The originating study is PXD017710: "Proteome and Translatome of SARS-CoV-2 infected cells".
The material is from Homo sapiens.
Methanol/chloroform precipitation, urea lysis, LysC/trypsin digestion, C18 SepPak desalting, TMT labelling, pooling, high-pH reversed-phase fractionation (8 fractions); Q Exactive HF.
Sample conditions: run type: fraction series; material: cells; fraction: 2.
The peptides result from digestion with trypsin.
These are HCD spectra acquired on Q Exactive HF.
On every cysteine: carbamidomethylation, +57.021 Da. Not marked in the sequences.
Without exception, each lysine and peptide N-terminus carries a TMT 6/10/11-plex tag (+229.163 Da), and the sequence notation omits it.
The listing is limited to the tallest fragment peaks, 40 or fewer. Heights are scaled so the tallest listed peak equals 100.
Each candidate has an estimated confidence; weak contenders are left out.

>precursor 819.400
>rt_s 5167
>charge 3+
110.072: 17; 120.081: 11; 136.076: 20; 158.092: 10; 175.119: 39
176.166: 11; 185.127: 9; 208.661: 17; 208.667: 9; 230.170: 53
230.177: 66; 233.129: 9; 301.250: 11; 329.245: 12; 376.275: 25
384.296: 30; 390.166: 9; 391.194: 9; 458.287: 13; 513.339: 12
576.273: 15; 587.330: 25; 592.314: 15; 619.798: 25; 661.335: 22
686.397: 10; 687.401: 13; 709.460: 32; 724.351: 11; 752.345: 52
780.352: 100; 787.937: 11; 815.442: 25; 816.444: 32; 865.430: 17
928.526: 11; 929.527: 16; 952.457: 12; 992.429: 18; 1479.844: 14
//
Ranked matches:
1) STSSCISTNALLPDPYESER: 0.90
Mods: only the fixed ones; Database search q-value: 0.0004; Protein match: Histone-lysine N-methyltransferase SETD7 (SETD7, Q8WTS6); Location: 196-215; Stretches of unproven order: S1-S4, T8-L12, P13-D14, P15-E17, S18-E19
Explained peaks:
ion	m/z
immonium Y	136.076
y1-NH3	158.092
y1	175.119
intact tag	230.170
PYE internal	390.166
y3	391.194
b4	592.314
a5	724.351
b5	752.345
y6	780.352
b6	865.430
b7	952.457
y8	992.429